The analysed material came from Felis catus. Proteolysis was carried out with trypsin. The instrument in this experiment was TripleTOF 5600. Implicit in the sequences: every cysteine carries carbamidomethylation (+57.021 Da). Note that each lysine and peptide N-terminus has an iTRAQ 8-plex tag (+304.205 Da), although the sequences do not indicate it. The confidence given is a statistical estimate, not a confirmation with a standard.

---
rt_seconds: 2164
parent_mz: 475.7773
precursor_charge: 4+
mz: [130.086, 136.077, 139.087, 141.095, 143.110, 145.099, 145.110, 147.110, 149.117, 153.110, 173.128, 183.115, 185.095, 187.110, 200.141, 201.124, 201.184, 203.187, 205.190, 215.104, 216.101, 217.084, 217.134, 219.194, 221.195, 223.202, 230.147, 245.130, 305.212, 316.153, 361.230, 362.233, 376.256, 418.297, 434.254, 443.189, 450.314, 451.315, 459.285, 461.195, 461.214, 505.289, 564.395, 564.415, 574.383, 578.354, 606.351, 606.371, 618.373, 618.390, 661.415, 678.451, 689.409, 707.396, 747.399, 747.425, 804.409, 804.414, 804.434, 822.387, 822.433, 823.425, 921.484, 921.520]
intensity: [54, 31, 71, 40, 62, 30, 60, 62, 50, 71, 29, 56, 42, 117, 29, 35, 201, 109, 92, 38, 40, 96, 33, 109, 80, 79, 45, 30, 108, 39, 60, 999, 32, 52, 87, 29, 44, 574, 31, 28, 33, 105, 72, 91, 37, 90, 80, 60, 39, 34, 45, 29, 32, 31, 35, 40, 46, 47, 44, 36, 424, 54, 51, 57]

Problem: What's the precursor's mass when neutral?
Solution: Neutral mass = 4 × (m/z − 1.00728) = 1899.080 Da.

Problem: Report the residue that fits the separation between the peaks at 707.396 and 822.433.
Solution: A difference of 115.037 is observed; it matches aspartate (D), residue mass 115.027.

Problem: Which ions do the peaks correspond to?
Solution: {"451.315": "y1 +K", "564.395": "y2 +L", "678.451": "y3 +N", "362.233": "b1 +G", "459.285": "b2 +P", "606.351": "b3 +F", "707.396": "b4 +T", "822.433": "b5 +D", "921.484": "b6 +V", "661.415": "y3-NH3", "804.414": "b5-H2O", "578.354": "a3", "173.128": "internal-VT-CO", "201.124": "internal-VT", "305.212": "tag ion"}

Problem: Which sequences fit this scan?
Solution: GPFTDVVTTNLK, 99%